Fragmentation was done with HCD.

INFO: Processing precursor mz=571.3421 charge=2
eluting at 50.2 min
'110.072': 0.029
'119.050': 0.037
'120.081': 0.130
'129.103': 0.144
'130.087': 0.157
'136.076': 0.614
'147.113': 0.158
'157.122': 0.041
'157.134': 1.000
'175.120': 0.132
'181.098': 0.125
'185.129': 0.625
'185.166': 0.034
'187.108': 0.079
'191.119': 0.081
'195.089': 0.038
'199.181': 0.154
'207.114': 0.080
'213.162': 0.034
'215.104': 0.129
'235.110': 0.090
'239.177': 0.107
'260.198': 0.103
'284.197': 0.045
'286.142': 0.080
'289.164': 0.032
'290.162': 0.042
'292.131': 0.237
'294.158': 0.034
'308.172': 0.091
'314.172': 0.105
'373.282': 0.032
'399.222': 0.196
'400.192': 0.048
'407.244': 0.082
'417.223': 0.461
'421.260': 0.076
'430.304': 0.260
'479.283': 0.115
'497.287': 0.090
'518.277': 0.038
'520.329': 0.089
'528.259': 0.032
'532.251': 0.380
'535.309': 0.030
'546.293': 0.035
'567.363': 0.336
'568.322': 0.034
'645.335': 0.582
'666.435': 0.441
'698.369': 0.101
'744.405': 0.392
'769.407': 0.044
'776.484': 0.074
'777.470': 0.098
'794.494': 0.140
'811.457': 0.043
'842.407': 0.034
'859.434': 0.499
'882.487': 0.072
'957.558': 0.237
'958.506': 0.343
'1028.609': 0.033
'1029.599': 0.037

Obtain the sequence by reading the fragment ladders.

With a charge of 2+, the precursor at m/z 571.3421 amounts to 1140.670 Da as a neutral molecule.

The y series goes from the C-terminus, and its starting value is water plus a proton (19.018):
y1 147.113: +128.095 = K
y2 260.198: +113.085 = L/I
y3 373.282: +113.084 = L/I
y4 430.304: +57.022 = G
y5 567.363: +137.059 = H
y6 666.435: +99.072 = V
y7 794.494: +128.059 = Q
y8 957.558: +163.064 = Y
Spacing between the final y ion and MH+: 184.12 = tentatively A + L/I, order unknown

b series, N-terminal end first, starting from the mass of a proton (1.007):
b2 185.129: +184.122 = tentatively A + L/I, order unknown
b 769.407: +584.278 = a gap, not read here
b 882.487: +113.080 = L/I
Spacing between the final b ion and MH+ minus water: 241.18 = tentatively K + L/I, order unknown

These steps get as far as [gap 184.122]YQVHGLLK, leaving the gaps open. L = Leu or Ile.

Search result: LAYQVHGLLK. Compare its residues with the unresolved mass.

184.122 Da is LA, whose residues add up to 184.121.
Calculated mass 1140.666 Da; observed 1140.670 Da.

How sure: 0.99
Annotated peaks:
- imm H, 110.072
- y1-H2O, 129.103
- y1-NH3, 130.087
- imm Y, 136.076
- y1, 147.113
- a2, 157.134
- b2, 185.129
- int HG, 195.089
- int AY-CO, 207.114
- int AY, 235.110
- y2, 260.198
- int GLL, 284.197
- int YQ, 292.131
- int VHG, 294.158
- int HGL, 308.172
- y3, 373.282
- int VHGL, 407.244
- int HGLL, 421.260
- y4, 430.304
- y8^2+, 479.283
- int YQVH, 528.259
- y5, 567.363
- y6, 666.435
- b7, 769.407
- y7-NH3, 777.470
- y7, 794.494
- b8, 882.487
- y8, 957.558